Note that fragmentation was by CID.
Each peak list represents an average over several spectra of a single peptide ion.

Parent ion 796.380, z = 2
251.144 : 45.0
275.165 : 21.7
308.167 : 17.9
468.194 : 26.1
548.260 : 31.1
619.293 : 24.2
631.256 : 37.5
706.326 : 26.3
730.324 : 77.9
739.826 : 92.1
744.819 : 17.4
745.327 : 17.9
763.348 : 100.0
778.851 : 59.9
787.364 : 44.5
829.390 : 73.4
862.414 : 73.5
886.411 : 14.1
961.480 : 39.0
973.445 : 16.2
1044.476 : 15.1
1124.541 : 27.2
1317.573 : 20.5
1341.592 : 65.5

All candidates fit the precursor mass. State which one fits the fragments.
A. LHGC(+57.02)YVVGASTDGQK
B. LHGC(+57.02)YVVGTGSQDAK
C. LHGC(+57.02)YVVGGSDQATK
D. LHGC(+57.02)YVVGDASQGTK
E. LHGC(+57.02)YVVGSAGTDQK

Candidate E. A count of matched b and y ions gives 18 for A, 16 for B, 14 for C, 14 for D and 20 for E.

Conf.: 99%
Peak identities: 251.14 = b2; 275.17 = y2; 308.17 = b3; 468.19 = b4; 548.26 = y5; 619.29 = y6; 631.26 = b5; 706.33 = y7; 730.32 = b6; 739.83 = y14^2; 763.35 = y8; 787.36 = precursor-H2O^2; 829.39 = b7; 862.41 = y9; 886.41 = b8; 961.48 = y10; 973.45 = b9; 1044.48 = b10; 1124.54 = y11; 1317.57 = b13; 1341.59 = y13